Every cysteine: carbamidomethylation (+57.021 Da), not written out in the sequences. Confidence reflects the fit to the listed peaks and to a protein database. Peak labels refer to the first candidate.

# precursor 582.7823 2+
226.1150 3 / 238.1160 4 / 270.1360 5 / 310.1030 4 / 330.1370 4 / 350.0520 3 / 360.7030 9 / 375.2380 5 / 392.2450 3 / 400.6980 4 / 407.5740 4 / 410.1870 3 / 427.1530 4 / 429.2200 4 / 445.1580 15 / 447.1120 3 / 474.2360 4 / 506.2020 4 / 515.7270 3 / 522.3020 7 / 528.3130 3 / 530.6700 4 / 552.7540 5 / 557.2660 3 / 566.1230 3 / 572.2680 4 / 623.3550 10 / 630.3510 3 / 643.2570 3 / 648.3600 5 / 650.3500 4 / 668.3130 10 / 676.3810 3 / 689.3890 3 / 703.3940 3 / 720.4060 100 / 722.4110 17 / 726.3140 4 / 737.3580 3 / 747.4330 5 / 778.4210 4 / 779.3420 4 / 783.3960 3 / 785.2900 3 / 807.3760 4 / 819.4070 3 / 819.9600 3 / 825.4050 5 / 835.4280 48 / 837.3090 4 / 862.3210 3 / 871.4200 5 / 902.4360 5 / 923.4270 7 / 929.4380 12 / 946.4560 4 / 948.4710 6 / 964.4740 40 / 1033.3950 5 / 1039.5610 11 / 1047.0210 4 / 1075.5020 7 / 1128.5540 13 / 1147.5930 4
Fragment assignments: y6 (720.4060); y7 (835.4280); y8 (964.4740); b4 (445.1580); y5 (623.3550); y6²⁺ (360.7030); y9-H2O (1075.5020); y4 (522.3020); y3 (375.2380); y8-NH3²⁺ (474.2360); b4-H2O (427.1530); y8-H2O (946.4560); b6 (643.2570)
Putative peptide: AEEDPTFTVR
Reliability: 99%
Molecular formula: C50H77N13O19; Theoretical neutral mass: 1163.5459 Da; Mass error: +3.6 ppm; Share of listed intensity explained: 52%; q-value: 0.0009; Source protein: Elongation factor G (fusA, A0A1M5L9A9); Measured neutral mass: 1163.550 Da; Cleavage: one end was not made by the enzyme; Residues whose order the peaks leave open: A1-E2, T8-R10

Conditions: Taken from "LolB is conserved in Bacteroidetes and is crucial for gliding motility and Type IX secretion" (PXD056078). Species: Flavobacterium johnsoniae. Enzyme: trypsin. The measurements were made on timsTOF Pro.